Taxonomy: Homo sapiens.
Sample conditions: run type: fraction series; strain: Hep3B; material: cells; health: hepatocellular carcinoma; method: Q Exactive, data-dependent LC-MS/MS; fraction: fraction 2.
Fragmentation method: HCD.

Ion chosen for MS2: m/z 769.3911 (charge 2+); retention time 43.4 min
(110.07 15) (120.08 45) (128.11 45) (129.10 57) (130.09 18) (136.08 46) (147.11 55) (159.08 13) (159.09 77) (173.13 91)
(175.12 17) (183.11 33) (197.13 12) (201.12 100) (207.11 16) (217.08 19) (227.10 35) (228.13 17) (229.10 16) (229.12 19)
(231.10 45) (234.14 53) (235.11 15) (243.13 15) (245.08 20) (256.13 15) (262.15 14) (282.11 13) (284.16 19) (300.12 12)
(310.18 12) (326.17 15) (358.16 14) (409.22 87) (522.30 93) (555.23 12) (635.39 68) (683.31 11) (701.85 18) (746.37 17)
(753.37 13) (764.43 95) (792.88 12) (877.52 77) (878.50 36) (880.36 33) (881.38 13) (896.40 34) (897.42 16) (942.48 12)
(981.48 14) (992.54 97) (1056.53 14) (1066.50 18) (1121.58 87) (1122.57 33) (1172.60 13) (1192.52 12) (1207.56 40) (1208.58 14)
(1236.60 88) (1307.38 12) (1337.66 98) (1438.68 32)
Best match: VTTDEDLEIIFSR
Probability: 99%
Formula: C67H108N16O25 | Monoisotopic mass: 1536.7672 Da | Intensity explained: 55% | Cleavages seen: 11 of 12 | Observed mass: 1536.768 Da | Residues the ladder does not order: V1-T2
Ions assigned: 120.08 is Imm-F, 173.13 is a2, 175.12 is y1, 183.11 is b2-H2O, 201.12 is b2, 207.11 is internal FS-CO, 217.08 is internal TD, 229.12 is internal DL, 235.11 is internal FS, 243.13 is internal LE, 245.08 is internal DE, 262.15 is y2, 284.16 is b3-H2O, 358.16 is internal EDL, 409.22 is y3, 522.30 is y4, 635.39 is y5, 764.43 is y6, 877.52 is y7, 992.54 is y8, 1121.58 is y9, 1236.60 is y10, 1337.66 is y11